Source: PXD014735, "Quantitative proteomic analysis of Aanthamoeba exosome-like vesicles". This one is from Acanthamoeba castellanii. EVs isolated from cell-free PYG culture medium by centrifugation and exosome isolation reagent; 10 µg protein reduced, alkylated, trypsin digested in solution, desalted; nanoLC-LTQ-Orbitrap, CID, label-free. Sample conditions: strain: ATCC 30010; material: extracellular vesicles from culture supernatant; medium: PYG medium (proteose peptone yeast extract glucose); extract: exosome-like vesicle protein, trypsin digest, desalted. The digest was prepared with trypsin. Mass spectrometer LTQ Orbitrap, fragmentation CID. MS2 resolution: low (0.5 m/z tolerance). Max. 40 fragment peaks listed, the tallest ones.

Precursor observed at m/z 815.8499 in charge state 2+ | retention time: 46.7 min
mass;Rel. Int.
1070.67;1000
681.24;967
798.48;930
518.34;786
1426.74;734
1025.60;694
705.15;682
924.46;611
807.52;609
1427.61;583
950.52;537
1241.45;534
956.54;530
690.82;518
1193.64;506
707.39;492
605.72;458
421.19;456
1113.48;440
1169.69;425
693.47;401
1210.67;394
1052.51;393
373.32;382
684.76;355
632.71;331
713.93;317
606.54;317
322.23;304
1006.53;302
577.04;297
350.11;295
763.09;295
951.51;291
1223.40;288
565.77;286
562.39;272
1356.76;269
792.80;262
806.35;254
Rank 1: YWAGQTDQYQGQW
Confidence: very strong, 99%
Modifications: none
Elemental formula: C75H95N19O23
Precursor error: +0.3 ppm
Share of listed intensity explained: 45%
Bond coverage: 8 of 12
From protein: Carboxylic ester hydrolase (ACA1_183640, L8H9L6)
Protein positions: 128-140
Taxon: Acanthamoeba castellanii
Cleavage: one end was not made by the enzyme
Peak labels: y4 518.34, y5 681.24, y7 924.46, y8 1025.60, y10 1210.67, b2 350.11, b3 421.19, b6 707.39, b8 950.52, b9 1113.48, b10 1241.45, b12 1426.74, b10-H2O 1223.40, a2 322.23, b8 iso1 951.51, b12 iso1 1427.61